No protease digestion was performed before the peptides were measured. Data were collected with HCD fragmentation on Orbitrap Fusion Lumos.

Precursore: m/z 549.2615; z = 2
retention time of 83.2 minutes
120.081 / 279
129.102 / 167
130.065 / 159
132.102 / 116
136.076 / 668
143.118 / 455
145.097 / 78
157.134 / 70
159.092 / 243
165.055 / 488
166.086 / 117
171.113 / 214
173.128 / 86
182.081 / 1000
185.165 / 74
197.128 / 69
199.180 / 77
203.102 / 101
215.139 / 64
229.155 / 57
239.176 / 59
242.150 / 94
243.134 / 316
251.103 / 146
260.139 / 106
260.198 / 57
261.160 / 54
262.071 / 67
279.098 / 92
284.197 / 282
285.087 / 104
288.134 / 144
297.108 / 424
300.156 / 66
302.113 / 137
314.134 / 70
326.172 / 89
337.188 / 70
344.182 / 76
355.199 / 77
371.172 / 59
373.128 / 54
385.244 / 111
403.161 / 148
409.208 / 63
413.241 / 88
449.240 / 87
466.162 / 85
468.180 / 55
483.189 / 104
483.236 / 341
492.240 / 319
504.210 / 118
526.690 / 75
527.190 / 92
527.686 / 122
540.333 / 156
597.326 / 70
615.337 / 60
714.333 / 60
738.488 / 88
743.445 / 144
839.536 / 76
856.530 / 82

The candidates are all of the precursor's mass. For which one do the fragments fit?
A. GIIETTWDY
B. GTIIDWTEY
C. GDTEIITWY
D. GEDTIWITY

GIIETTWDY, labeled A. The number of matched b and y ions is 7 for A, 2 for B, 1 for C and 1 for D.

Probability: 99%
What each peak is:
182.081  y1
297.108  y2
483.189  y3
171.113  b2
284.197  b3
413.241  b4
615.337  b6
279.098  y2-H2O
597.326  b6-H2O
143.118  a2
385.244  a4
326.172  IET-H2O internal
344.182  IET internal
403.161  TWD internal
504.210  TTWD internal
136.076  imm Y
159.092  imm W